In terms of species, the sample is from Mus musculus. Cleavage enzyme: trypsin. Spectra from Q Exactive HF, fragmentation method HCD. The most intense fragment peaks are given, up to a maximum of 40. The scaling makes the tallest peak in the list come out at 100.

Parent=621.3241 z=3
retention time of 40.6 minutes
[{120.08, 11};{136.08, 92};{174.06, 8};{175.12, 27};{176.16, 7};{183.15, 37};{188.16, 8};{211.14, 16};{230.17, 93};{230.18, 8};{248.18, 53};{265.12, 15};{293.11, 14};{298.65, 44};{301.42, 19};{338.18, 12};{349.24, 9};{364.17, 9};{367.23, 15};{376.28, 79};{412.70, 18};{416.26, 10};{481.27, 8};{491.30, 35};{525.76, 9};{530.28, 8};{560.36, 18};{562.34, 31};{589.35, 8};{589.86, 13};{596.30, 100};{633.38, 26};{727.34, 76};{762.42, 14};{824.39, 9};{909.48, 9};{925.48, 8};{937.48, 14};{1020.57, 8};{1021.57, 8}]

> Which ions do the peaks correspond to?
immonium Y = 136.08, int. PI-CO = 183.15, int. PI = 211.14, intact tag = 230.17, int. YE-CO = 265.12, int. YE = 293.11, b3(2+) = 298.65, b4(2+) = 364.17, b1 = 367.23, y1 = 376.28, b5(2+) = 412.70, b2 = 481.27, y2 = 491.30, y3 = 562.34, b3 = 596.30, y4 = 633.38, b4 = 727.34, y5 = 762.42, b5 = 824.39, a6 = 909.48, y6 = 925.48, b6 = 937.48

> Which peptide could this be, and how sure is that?
[+229.1629]-HNDMPIYEAADK[+229.1629]
Posterior probability: 99%

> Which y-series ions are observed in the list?
y1, y2, y3, y4, y5 and y6.

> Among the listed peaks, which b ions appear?
b1, b2, b3, b4, b5 and b6.

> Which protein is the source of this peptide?
E3 ubiquitin-protein ligase UBR4 (Ubr4, A2AN08), residues 5126 to 5137.

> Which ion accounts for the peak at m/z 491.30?
m/z 491.30 represents y2, namely the last 2 residues (DK), charge 1+.